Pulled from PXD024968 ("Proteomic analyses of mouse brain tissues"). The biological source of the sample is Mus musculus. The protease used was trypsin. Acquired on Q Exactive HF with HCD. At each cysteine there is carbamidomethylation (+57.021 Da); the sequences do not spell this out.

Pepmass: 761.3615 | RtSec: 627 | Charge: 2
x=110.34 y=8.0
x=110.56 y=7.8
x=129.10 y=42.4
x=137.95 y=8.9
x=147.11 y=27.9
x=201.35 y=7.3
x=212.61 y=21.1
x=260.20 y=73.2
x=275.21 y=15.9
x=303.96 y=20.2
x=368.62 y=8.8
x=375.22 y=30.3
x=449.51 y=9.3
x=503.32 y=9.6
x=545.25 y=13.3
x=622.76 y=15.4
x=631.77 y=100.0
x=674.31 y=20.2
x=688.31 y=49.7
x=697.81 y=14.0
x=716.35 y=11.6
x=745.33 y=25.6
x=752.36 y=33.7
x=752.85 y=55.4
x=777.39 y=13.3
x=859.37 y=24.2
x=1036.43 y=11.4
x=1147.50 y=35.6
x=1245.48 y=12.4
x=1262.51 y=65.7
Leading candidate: CREVAENCKDIK
Probability correct: 0.99
Modifications: only the fixed ones; Formula: C60H104N20O22S2; Calculated monoisotopic mass: 1520.7075 Da; Mass error: +0.6 ppm; Taxon: Mus musculus; Order not fixed by the main ion series: C1-V4, A5-E6
Fragment matches: y1 +K (147.11); y2 +I (260.20); y3 +D (375.22); y4 +K (503.32); y6 +NC (777.39); b4 (545.25); b6 +AE (745.33); b7 +N (859.37); b9 +CK (1147.50); b10 +D (1262.51); b10 2+ (631.77); b11 2+ +I (688.31); y1-H2O (129.10); b10-H2O 2+ (622.76); p-H2O 2+ (752.36); p-NH3 2+ (752.85)